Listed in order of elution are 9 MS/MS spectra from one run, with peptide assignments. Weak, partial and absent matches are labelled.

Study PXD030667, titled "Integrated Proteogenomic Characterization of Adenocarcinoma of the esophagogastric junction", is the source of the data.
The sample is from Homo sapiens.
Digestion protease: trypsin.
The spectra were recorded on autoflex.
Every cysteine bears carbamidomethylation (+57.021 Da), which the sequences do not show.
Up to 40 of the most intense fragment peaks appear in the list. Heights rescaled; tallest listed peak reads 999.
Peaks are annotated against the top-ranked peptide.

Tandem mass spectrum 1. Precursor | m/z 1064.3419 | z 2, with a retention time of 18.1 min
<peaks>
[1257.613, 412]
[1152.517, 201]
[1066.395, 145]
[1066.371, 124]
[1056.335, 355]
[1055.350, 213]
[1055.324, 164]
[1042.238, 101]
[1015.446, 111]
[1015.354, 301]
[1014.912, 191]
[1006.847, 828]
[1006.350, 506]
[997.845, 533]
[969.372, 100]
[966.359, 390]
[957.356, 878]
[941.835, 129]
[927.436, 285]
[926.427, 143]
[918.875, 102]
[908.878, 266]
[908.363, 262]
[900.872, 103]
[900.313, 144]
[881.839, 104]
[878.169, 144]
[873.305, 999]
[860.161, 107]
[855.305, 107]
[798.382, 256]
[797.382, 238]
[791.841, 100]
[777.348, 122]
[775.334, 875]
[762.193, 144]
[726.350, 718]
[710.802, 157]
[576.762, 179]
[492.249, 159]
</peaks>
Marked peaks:
y6	726.350
y7 +A	797.382
y8 +E	926.427
y10 +PE	1152.517
y10^2+	576.762
y15-H3PO4^2+	900.313
b7-H3PO4	878.169
p-H3PO4^2+	1015.354
p-H2O^2+	1055.324
Rank 1: ETS(+79.97)DS(+79.97)S(+79.97)EPEEAPHTTDR
How sure: 60%
Close rivals: ET(+79.97)S(+79.97)DSS(+79.97)EPEEAPHTTDR 10%; ET(+79.97)SDS(+79.97)S(+79.97)EPEEAPHTTDR 10%; ET(+79.97)S(+79.97)DS(+79.97)SEPEEAPHTTDR 10%

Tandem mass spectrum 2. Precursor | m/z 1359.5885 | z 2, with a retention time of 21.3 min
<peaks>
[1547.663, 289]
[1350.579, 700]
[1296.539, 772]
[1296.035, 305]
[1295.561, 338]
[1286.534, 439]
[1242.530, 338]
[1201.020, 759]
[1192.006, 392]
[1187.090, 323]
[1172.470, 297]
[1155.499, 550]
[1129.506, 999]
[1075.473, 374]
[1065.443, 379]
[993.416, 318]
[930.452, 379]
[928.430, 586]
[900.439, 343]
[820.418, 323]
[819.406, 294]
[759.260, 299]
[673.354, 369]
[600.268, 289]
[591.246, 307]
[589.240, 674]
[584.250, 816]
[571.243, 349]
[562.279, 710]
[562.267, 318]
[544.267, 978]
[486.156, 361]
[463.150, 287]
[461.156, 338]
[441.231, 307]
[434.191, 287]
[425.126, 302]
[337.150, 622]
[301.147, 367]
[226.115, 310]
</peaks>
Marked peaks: no ion series assigned
Rank 1: not identified

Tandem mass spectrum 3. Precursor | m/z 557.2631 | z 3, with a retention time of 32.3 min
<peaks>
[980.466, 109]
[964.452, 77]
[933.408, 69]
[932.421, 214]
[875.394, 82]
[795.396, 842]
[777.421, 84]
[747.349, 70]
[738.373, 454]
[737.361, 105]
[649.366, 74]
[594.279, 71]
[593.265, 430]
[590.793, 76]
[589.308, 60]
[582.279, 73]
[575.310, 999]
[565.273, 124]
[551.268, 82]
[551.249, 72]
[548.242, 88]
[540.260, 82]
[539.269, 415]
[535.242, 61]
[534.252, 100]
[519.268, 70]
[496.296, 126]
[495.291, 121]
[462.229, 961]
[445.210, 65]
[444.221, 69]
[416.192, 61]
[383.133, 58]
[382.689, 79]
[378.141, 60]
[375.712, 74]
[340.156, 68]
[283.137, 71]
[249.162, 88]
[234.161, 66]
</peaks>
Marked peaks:
y4	462.229
y5 +L	575.310
y6 +Y	738.373
y7 +G	795.396
y9 +GQ	980.466
y10^2+ +P	539.269
b3 +SKS(+79.97)	383.133
b5 +PI	593.265
b7 +PG	747.349
b8 +Q	875.394
b9 +G	932.421
b10^2+ +Y	548.242
y4-H2O	444.221
y4-NH3	445.210
b5-H3PO4	495.291
b7-H3PO4	649.366
b8-H3PO4	777.421
a5	565.273
p-H2O^3+	551.268
internal PGQ	283.137
internal S(+79.97)PI	378.141
Rank 1: SKS(+79.97)PIPGQGYLGTER
How sure: 85%
Close rivals: S(+79.97)KSPIPGQGYLGTER 10%

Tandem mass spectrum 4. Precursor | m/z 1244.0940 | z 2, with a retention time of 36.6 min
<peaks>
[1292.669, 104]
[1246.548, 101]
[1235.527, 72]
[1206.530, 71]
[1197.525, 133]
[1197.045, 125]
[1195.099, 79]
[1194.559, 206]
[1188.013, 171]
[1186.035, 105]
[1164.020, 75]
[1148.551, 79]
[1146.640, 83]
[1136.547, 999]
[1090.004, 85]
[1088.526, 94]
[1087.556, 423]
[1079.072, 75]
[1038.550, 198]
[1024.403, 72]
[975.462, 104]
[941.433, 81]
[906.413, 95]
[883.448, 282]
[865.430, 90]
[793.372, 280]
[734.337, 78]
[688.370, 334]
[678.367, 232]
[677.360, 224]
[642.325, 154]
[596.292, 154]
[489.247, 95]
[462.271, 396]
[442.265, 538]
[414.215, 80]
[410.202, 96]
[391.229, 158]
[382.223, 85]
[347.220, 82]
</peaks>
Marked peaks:
y4	442.265
y8	883.448
y18^2+	941.433
y22^2+	1136.547
b4	410.202
b7 +PVA	677.360
y22-H3PO4^2+	1087.556
b5-H2O	489.247
p-H3PO4^2+	1195.099
internal PPPVA	462.271
Rank 1: SQPPPVAPEPGPVPSS(+79.97)PSQEPPTK
How sure: 65%
Close rivals: SQPPPVAPEPGPVPS(+79.97)SPSQEPPTK 20%

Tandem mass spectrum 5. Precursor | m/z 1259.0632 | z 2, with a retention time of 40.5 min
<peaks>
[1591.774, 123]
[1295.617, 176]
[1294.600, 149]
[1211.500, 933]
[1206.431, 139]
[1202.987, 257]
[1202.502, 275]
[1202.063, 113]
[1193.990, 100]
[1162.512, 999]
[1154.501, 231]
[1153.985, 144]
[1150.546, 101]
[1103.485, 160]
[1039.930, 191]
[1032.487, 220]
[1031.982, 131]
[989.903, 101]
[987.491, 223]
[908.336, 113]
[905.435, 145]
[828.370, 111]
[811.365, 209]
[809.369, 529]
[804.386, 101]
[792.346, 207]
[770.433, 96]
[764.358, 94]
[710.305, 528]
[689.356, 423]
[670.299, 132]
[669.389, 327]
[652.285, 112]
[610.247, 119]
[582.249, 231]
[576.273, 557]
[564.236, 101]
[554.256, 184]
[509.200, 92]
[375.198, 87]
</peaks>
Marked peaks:
y6	669.389
y7 +T	770.433
y9 +GC	987.491
y10 +Y	1150.546
y12 +GS	1294.600
y15 +PTV	1591.774
y20^2+	1031.982
y23^2+ +SSS(+79.97)	1202.502
y23-NH3^2+	1193.990
b7-H3PO4	670.299
b9-H3PO4	828.370
b9-H2O	908.336
y20^2+ iso1	1032.487
Rank 1: ISSS(+79.97)PSEGTPTVGSYGCTPQSLPK
How sure: 60%
Close rivals: ISS(+79.97)SPSEGTPTVGSYGCTPQSLPK 15%; IS(+79.97)SSPSEGTPTVGSYGCTPQSLPK 10%

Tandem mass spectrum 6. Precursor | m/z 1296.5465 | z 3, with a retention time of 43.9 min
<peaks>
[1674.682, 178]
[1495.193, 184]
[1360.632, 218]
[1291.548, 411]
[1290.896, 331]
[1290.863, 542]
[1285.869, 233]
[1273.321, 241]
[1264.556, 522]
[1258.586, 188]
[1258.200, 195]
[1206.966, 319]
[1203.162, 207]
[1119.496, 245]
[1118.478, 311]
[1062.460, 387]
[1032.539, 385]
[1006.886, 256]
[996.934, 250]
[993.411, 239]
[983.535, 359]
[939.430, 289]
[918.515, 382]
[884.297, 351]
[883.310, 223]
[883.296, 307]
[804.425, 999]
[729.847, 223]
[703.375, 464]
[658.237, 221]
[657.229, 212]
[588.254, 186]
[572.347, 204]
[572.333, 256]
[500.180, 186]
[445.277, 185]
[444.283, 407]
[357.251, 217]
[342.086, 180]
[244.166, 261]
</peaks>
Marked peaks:
y2 +PK	244.166
y3 +L	357.251
y4 +S	444.283
y5 +Q	572.347
y6 +M	703.375
y7 +T	804.425
y9 +DI	1032.539
y17^2+	939.430
y18^2+ +D	996.934
y20^2+ +NE	1118.478
b7	883.310
y11-NH3	1258.586
y13-H2O^2+	729.847
b6-H3PO4	657.229
p-NH3^3+	1290.863
Rank 1: VES(+79.97)DDEKPLDDETVNEDASNENSENDITMQSLPK
How sure: 80%
Close rivals: VESDDEKPLDDETVNEDASNENS(+79.97)ENDITMQSLPK 5%; something else 15%

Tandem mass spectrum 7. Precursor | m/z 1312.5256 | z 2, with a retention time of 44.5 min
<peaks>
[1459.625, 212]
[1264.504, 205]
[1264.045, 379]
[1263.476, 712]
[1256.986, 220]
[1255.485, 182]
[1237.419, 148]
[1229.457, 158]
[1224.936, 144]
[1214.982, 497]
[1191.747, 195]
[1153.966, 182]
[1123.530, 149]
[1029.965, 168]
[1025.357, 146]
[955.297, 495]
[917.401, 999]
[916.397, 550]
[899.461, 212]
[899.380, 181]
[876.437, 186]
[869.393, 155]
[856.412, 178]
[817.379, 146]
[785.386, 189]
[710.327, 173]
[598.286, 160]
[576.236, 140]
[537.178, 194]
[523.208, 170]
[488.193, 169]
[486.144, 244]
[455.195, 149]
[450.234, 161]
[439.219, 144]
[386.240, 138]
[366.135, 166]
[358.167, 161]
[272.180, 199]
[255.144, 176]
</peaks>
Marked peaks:
y8	916.397
y13	1459.625
b10	955.297
y2-NH3	255.144
y8-NH3	899.380
Rank 1: LGGGS(+79.97)SGEDDPLGEEDLPSEEDSPR
How sure: 30%
Close rivals: LGGGSS(+79.97)GEDDPLGEEDLPSEEDSPR 30%; something else 40%

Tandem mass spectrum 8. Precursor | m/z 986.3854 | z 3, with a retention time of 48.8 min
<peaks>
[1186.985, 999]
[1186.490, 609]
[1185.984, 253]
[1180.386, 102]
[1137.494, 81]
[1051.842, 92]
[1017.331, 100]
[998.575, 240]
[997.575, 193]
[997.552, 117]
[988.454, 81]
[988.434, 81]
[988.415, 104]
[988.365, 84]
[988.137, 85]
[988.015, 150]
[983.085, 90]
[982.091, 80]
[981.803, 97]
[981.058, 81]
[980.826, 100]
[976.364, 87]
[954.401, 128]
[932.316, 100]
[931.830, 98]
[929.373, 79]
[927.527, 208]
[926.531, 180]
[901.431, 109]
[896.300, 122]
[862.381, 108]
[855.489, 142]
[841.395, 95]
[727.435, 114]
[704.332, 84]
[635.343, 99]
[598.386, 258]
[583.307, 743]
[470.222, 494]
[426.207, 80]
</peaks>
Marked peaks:
y5	598.386
y6 +E	727.435
y7 +Q	855.489
y8 +A	926.531
y9 +A	997.575
b16^2+	980.826
b18^2+ +AA	1051.842
b20^2+ +QE	1180.386
b15-H3PO4^2+	896.300
b16-H3PO4^2+	931.830
y8 iso1	927.527
y9 iso1	998.575
Rank 1: DIRSDVEES(+79.97)DS(+79.97)S(+79.97)EEAAAAQEPLQLK
How sure: 20%
Close rivals: DIRS(+79.97)DVEESDS(+79.97)S(+79.97)EEAAAAQEPLQLK 20%; DIRS(+79.97)DVEES(+79.97)DSS(+79.97)EEAAAAQEPLQLK 20%; DIRS(+79.97)DVEES(+79.97)DS(+79.97)SEEAAAAQEPLQLK 20%; something else 20%

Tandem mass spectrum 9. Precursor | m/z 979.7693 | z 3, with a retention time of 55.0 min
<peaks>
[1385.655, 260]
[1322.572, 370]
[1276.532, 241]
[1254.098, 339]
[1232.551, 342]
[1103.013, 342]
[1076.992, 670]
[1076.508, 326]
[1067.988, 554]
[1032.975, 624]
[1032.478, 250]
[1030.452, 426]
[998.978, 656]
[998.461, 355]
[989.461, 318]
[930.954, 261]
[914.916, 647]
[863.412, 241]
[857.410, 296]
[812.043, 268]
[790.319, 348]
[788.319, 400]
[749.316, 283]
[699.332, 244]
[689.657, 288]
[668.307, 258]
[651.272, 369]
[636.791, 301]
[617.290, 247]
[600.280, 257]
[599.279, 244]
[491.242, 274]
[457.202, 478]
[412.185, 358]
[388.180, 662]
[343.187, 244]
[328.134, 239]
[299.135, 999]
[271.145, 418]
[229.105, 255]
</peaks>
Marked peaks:
y4	491.242
y5 +C	651.272
y6 +H	788.319
y8 +LE	1030.452
y10^2+ +EL	636.791
y11 +L	1385.655
y15^2+	857.410
y19^2+	998.461
b5	388.180
b8 +SAA	617.290
y19-H2O^2+	989.461
y20-H3PO4^2+	1032.975
y21-H3PO4^2+	1076.508
b4-H2O	299.135
b6-H2O	457.202
b8-H2O	599.279
Rank 1: ASASASAAASS(+79.97)PAGGGAEALELLEHCGVCR
How sure: 85%
Close rivals: something else 15%